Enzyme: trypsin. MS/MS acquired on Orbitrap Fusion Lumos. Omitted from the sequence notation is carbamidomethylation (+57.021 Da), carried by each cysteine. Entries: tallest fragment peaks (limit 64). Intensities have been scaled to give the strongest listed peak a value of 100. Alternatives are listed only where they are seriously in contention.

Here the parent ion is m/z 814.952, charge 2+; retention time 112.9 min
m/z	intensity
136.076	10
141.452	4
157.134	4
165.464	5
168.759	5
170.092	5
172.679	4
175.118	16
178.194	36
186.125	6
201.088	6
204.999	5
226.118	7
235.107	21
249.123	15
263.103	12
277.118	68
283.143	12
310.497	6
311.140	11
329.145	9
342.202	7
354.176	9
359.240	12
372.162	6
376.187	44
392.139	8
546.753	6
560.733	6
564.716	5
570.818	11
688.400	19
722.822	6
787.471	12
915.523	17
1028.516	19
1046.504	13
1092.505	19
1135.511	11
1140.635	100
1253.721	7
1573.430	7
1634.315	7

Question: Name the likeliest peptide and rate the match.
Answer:
1) FEVLPQQVTIDAIR	99%

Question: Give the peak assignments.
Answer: y10 1140.635; b2 277.118; b3 376.187; y6 688.400; y8 915.523; y1 175.118; a2 249.123; y7 787.471; y3 359.240; y10++ 570.818; int. PQQ 354.176; y11 1253.721; int. PQ 226.118; int. EVL 342.202

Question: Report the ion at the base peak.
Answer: The signal at m/z 1140.635 is annotated y10: the last 10 residues (PQQVTIDAIR), charge 1+.

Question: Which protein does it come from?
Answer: Utrophin (UTRN, P46939), residues 251 to 264.